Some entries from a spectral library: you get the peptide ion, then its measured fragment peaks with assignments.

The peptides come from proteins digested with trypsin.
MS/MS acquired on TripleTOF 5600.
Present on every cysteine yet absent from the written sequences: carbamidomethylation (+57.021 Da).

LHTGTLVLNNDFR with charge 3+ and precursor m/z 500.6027
110.0706 198 immonium H
120.0782 117 immonium F
158.0915 84 y1-NH3
175.1163 156 y1
234.1228 198
239.1118 184 int. HT
242.1111 103
251.1500 319 b2
305.1537 137 y2-NH3
322.1761 241
322.1900 616 y2
327.0905 78
344.1285 104
355.2011 84
379.1660 117
390.1963 139
437.2049 125 y3
464.2530 98
474.2504 103
492.2582 203 b5-H2O
510.2611 187 b5
551.2524 176 y4
552.2854 98
567.3656 84
587.3268 117
595.3499 119 a6
605.3312 476 b6-H2O
605.3531 98
609.3217 98
623.3357 258 b6
623.3667 411
648.2850 374 y5-NH3
665.2975 999 y5
665.3211 221
703.3870 137
705.4132 78
718.4132 39
721.3173 98
722.3994 395
722.4312 438 b7
737.4042 44
759.4438 39
761.3580 295 y6-NH3
778.3876 614 y6
779.3729 117
789.3484 103
817.4559 44
835.5165 84 b8
848.3359 44
860.4656 78
878.4832 44
ID confidence: 99%

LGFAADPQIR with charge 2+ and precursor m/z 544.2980
115.0874 16
120.0803 292 immonium F
143.1183 17 a2
157.1353 21
158.0928 16 y1-NH3
171.1120 20 b2
175.1193 42 y1
177.1023 30 int. GF-CO
185.1264 14
191.1153 32 int. FA-CO
197.1270 12
198.1226 16 int. PQ-CO
205.0966 37 int. GF
214.1551 10 int. QI-CO
219.1029 14
219.1144 41 int. FA
226.1200 83 int. PQ
229.1172 12
242.1486 23 int. QI
255.1485 14
258.1059 12 int. AAD
260.1998 12
271.1804 12 y2-NH3
273.1571 27
276.1350 42 int. GFA
288.2052 21 y2
290.1524 12 int. FAA
290.1869 10 a3
318.1828 98 b3
339.2077 29 int. PQI
344.1969 21
347.1672 24 int. GFAA
361.2205 23 a4
371.2102 11 b4-H2O
372.2043 12
381.2239 18
382.2105 10
389.2091 25 b4
389.2281 33
399.2376 10 y3-NH3
405.1728 13 int. FAAD
405.1881 14
415.2291 13
416.2531 10 y3
432.2584 22 a5
444.1948 11
453.2835 10
459.2507 34 y8^2
460.2610 31 b5
462.2033 12
467.2944 11
479.2605 20 y9-NH3^2
479.2776 10
485.3097 44
486.3040 14
486.3222 13
496.2673 16
496.2937 61 y4-NH3
511.6924 11
513.3146 999 y4
514.3013 30
514.3394 11
575.2811 50 b6
628.3419 159 y5
633.3330 13
634.3496 13
699.3597 137
699.3845 239 y6
699.4276 11
731.3645 12
733.3912 16
770.3304 12
770.4070 259 y7
770.4371 116
771.4518 13
837.5336 11
838.5269 13
839.5296 15
875.4475 12
875.4856 15
902.4902 17
902.5181 12
902.5258 12
902.5580 13
903.5243 43
913.4790 19 b9
917.4662 22
917.4712 47
917.4903 13 y8
917.5090 18
974.4863 46
974.5030 11 y9
974.5156 143
1069.5853 16
ID confidence: 99%

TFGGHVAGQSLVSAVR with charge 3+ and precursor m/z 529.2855
101.0711 49 immonium Q
110.0709 145 immonium H
120.0809 139 immonium F
142.0970 34
143.1190 34
158.0927 46 y1-NH3
173.1257 59 int. SL-CO
175.1182 117 y1
176.1078 43
177.1057 36
185.1650 62 int. LV-CO
201.1246 80 int. SL
213.1613 59 int. LV
221.1283 519 a2
224.1145 44
237.1387 40 int. HV
240.1363 46 int. VSA-H2O
249.1218 163 b2
252.1094 226 int. GGH
257.1537 49
257.1667 37 y2-NH3
258.1447 49 int. VSA
274.1878 49 y2
277.1170 43
323.1872 62
345.2159 46
345.2265 99 y3
351.1716 98 int. GGHV
351.1837 86
371.1780 46
394.2159 42
399.1784 39 int. FGGH
422.2177 78
431.2338 61
432.2532 999 y4
471.7264 65 b10^2
472.2263 124 a5
472.2482 37
482.2152 46 b5-H2O
496.2608 55
497.2529 52
498.2388 56
498.2657 34
500.2221 163 b5
505.2571 37
514.3087 46 y5-NH3
531.3221 951 y5
531.3511 106
569.2903 46 b12-NH3^2
571.2983 74 a6
579.2959 40
599.3000 112 b6
607.2912 71
616.3458 64
616.3759 61
644.3966 108
644.4184 148 y6
652.3247 49 b7-H2O
667.3502 37
668.3663 62
669.3619 96 y14^2
669.3918 40
669.8762 49
670.3167 92
670.3389 55 b7
676.3124 75
694.3325 40
713.4380 40 y7-H2O
715.4308 50
727.3439 53 b8
731.4443 257 y7
744.3760 46
780.4428 73
844.4453 35
844.4886 58
845.4719 59
855.3793 46
855.4164 105 b9
859.4915 36 y8
916.5342 115 y9
924.3915 37
924.4277 86
924.4315 182 b10-H2O
925.4634 43
942.4022 59
942.4395 130 b10
942.4753 68
987.5476 124 y10
987.5732 86
1008.5718 56
1027.5151 40
1037.4951 52
1037.5110 61 b11-H2O
1037.5315 61
1055.5356 68 b11
1086.6202 67 y11
1154.6061 42 b12
1319.7168 86 y14-H2O
1567.8179 70
1567.8689 46
ID confidence: 99%

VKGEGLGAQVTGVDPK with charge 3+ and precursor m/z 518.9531
120.0792 31
129.0653 44 int. GA
129.1021 220 y1-H2O
130.0852 28 y1-NH3
147.0689 31
147.1115 109 y1
159.0770 35 int. TG
183.1115 40
187.0697 33 int. GE
200.1397 27 int. QV-CO
226.1546 116 y2-H2O
227.1434 35 y2-NH3
228.1319 60 int. QV
240.1343 34
244.0961 56 int. GEG
244.1645 999 y2
257.1279 33 int. GAQ
258.1447 33 y5^2
272.1243 38 int. GVD
273.1238 28
281.0524 125
299.1723 29 int. AQV
311.1684 32 int. QVT-H2O
312.1562 49 int. VDP
323.1719 27
329.1823 51 int. QVT
339.1624 36
343.1681 38
354.1757 28
357.1740 46 int. GEGL
359.1937 78 y3
365.2144 46
369.1835 29
373.1743 133 int. TGVD
414.1962 27
419.1823 37
439.2274 41
456.2691 80
458.2635 38 y4
467.2734 33
470.2675 64 b10^2
472.2346 40
472.2485 33
485.2396 31
485.2775 60
515.2810 303 y5
520.7857 60 b11^2
539.2972 31
542.2863 47
556.3514 38 a6
566.2589 51
570.2832 31
579.3197 49
582.2888 40
584.3239 42
584.3437 68 b6
595.3458 28
599.3148 66 y6-NH3
613.2917 28
613.3403 78
616.3205 39
616.3285 611 y6
641.3196 31
641.3652 148 b7
670.3262 26
684.4061 68 a8
694.3952 39 b8-H2O
695.3092 36
707.3653 46
712.3928 189 b8
712.4274 33
715.3763 100
715.4025 231 y7
727.3787 31
729.4186 40
741.3849 36
741.4135 31
810.3265 58
812.4651 58 a9
821.4377 35
822.4548 56 b9-H2O
826.4270 60 y8-NH3
836.4025 38
836.4265 34
840.4225 42
840.4451 131
840.4574 93 b9
840.4700 151
840.4935 37
843.4595 37 y8
913.4723 35
923.4380 42
923.4592 62
924.3593 29
924.3815 35
939.5314 80 b10
1022.5634 32 b11-H2O
1036.5188 129
1311.6848 87 b14
1311.7192 67
ID confidence: 99%